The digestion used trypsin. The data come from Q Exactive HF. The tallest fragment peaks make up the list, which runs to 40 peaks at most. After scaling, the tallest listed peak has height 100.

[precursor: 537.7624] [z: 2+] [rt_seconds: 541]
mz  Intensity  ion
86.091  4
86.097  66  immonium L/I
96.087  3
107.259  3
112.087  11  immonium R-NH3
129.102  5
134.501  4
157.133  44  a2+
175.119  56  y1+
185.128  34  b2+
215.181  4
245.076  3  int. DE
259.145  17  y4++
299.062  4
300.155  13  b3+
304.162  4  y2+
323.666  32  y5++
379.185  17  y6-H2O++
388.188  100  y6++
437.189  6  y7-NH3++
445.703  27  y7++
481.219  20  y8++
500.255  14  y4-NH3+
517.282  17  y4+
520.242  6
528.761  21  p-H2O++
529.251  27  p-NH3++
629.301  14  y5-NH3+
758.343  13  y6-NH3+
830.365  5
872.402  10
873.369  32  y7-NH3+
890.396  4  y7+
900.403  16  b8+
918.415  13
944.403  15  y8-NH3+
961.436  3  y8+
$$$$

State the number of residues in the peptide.
9 residues long.

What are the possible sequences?
LADEEGRER, 99%

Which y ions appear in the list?
y1, y2, y4, y5, y6, y7 and y8.

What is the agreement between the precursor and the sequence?
We calculate m/z 537.7624, so the error is +0.1 ppm.

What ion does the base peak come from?
The signal at m/z 388.188 corresponds to y6++, namely the last 6 residues (EEGRER), charge 2+.

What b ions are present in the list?
b2, b3 and b8.